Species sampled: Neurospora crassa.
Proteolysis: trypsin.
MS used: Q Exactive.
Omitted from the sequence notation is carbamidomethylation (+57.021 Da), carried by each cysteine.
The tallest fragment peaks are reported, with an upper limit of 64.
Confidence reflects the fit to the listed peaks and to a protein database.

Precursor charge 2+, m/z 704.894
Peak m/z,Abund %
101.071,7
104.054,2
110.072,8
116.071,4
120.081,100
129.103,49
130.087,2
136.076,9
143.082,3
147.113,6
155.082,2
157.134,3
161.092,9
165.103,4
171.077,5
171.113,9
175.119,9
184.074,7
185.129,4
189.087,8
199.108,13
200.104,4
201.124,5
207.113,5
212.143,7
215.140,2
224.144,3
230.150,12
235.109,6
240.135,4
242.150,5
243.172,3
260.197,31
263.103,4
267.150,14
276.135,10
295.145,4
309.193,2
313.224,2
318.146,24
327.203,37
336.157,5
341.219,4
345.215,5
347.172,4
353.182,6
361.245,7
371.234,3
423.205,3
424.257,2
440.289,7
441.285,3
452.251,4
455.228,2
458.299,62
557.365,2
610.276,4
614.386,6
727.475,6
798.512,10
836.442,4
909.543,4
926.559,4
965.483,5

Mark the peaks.
260.197 y2+ +KI
361.245 y3+ +T
458.299 y4+ +P
557.365 y5+ +V
614.386 y6+ +G
727.475 y7+ +L
798.512 y8+ +A
926.559 y9+ +Q
189.087 b2+ +TS
336.157 b3+ +F
243.172 y2-NH3+
440.289 y4-H2O+
909.543 y9-NH3+
171.077 b2-H2O+
318.146 b3-H2O+
161.092 a2+
157.134 AL-CO internal
171.113 LG internal
185.129 AL internal
199.108 PT internal
200.104 QA internal
207.113 SF-CO internal
230.150 TK internal
235.109 SF internal
242.150 ALG internal
267.150 FF-CO internal
276.135 FQ internal
295.145 FF internal
309.193 PTK-H2O internal
327.203 PTK internal
341.219 ALGV internal
347.172 FQA internal
423.205 FFQ internal
101.071 Imm-Q
120.081 Imm-F

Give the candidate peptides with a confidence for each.
TSFFQALGVPTKI
Confidence in the match: near certain
Close rivals: nothing close

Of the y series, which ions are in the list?
y2, y3, y4, y5, y6, y7, y8 and y9.

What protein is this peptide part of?
Large ribosomal subunit protein uL10 (p0, Q96TJ5), residues 133 to 145.

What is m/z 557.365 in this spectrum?
That's y5+ at m/z 557.365, in other words the last 5 residues (VPTKI), charge 1+.